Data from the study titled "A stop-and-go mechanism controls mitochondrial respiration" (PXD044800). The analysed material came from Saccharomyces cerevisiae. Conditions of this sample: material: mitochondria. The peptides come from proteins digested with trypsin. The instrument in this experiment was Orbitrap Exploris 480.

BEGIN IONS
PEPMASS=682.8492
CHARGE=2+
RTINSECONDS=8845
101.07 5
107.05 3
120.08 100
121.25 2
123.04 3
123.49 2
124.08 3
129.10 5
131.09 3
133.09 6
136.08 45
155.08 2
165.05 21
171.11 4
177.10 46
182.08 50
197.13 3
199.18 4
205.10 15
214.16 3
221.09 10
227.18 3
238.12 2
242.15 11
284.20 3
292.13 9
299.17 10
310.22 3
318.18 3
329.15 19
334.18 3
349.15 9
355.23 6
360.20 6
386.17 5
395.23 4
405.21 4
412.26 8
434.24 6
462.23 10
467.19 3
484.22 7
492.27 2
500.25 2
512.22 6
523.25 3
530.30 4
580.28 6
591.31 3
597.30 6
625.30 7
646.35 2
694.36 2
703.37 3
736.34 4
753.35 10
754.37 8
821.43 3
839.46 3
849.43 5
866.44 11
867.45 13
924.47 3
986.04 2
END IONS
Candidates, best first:
#1 YGAYGIQLIGFY | very strong
Modified residues: none
Calculated mass: 1363.6812 Da
Precursor error: +1.9 ppm
Cleavages seen: 9 of 11
Protein match: ATP synthase subunit g, mitochondrial (ATP20, Q12233)
Protein positions: 87-98
Measured neutral mass: 1363.684 Da
Peptide ends: one end was not made by the enzyme
Fragment annotation:
imm F: 120.08
y1: 182.08
GF-CO internal: 177.10
imm Y: 136.08
y2: 329.15
GF internal: 205.10
b8 isotope: 867.45
b8: 866.44
IQ internal: 242.15
b2: 221.09
GIQ internal: 299.17
b7: 753.35
YGIQ internal: 462.23
GAYG internal: 349.15
b3: 292.13
GIQL internal: 412.26
a5: 484.22
b6: 625.30
a6: 597.30
b5: 512.22
IQL internal: 355.23
imm Q: 101.07
y3: 386.17
GI internal: 171.11
AYGI internal: 405.21
LI-CO internal: 199.18
IQ-CO internal: 214.16
IGF internal: 318.18
YGI internal: 334.18
LIG internal: 284.20
LI internal: 227.18